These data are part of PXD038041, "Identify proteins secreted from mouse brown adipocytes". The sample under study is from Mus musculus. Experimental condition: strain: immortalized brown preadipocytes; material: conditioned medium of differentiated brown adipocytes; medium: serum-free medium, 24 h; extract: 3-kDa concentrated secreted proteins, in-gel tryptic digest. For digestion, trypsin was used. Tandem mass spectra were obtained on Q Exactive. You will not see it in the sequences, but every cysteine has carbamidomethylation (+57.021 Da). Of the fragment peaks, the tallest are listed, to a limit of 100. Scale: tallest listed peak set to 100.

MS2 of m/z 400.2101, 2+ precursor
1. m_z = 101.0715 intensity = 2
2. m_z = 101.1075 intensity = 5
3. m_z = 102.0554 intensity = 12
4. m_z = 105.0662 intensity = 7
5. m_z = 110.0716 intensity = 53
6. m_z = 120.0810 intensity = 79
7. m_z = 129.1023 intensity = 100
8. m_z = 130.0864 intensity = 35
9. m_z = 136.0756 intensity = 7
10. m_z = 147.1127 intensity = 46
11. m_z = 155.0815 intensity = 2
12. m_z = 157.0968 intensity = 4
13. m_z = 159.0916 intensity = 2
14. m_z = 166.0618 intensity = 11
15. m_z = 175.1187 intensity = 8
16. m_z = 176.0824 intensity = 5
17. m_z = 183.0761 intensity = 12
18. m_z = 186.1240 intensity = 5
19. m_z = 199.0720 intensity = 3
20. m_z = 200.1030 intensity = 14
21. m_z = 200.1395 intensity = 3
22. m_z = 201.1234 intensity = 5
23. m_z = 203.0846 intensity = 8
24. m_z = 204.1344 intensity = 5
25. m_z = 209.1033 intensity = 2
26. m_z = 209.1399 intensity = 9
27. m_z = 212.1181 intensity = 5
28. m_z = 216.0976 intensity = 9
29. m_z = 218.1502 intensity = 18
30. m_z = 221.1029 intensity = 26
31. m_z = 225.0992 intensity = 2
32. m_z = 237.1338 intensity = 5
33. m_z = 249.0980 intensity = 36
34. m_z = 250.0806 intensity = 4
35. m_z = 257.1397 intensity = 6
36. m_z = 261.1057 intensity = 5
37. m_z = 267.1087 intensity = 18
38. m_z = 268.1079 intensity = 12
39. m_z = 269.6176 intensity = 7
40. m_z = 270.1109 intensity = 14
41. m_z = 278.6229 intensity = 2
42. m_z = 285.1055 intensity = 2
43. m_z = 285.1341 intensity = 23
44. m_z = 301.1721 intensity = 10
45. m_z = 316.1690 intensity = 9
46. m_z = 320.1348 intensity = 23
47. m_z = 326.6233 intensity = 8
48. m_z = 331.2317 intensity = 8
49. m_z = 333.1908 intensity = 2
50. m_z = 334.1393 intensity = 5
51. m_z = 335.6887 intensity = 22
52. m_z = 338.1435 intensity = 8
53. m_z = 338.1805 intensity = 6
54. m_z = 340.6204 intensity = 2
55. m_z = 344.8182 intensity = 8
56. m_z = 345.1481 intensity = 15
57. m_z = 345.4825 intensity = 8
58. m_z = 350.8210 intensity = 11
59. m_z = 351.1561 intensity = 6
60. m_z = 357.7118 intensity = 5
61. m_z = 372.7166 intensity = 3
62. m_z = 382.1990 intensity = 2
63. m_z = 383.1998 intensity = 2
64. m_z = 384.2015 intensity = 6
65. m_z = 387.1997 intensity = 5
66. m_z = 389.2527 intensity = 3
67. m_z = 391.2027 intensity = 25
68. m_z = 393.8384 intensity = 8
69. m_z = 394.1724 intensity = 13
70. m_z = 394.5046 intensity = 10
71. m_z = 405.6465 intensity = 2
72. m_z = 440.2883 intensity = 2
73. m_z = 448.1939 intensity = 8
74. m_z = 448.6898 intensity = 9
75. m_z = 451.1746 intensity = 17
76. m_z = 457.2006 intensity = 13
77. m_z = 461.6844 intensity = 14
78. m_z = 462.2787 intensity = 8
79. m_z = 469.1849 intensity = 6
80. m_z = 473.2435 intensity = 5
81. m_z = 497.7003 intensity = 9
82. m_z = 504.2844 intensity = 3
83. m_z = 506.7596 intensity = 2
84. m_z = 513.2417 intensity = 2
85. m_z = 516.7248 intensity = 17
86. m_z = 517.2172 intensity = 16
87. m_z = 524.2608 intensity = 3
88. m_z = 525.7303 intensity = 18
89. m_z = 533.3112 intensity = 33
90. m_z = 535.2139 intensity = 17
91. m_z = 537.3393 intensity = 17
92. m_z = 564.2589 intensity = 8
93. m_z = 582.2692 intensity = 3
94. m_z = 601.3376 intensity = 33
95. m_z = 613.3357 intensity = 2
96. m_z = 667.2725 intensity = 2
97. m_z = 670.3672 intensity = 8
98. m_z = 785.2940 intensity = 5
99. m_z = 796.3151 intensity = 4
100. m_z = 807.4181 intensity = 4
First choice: EHAMLAK
Reliability: almost certain
Monoisotopic mass: 798.4058 Da | Intensity explained: 44% | Neutral mass: 798.406 Da | Order not fixed by the main ion series: none
Assignments: y(1)-H2O 129.1023 | H immonium 110.0716 | y(1) 147.1127 | b(2)-H2O 249.0980 | y(1)-NH3 130.0864 | y(5) 533.3112 | prec-H2O 2+ 391.2027 | b(3)-H2O 320.1348 | y(6) 2+ 335.6887 | y(2) 218.1502 | b(2) 267.1087 | b(4)-H2O 451.1746 | a(1) 102.0554 | int AML 316.1690 | y(6) 670.3672 | b(3) 338.1435 | y(3) 331.2317 | y(4) 462.2787 | b(5)-H2O 564.2589 | b(4) 469.1849 | y(2)-NH3 201.1234 | K immonium 101.1075 | b(5) 582.2692 | y(2)-H2O 200.1395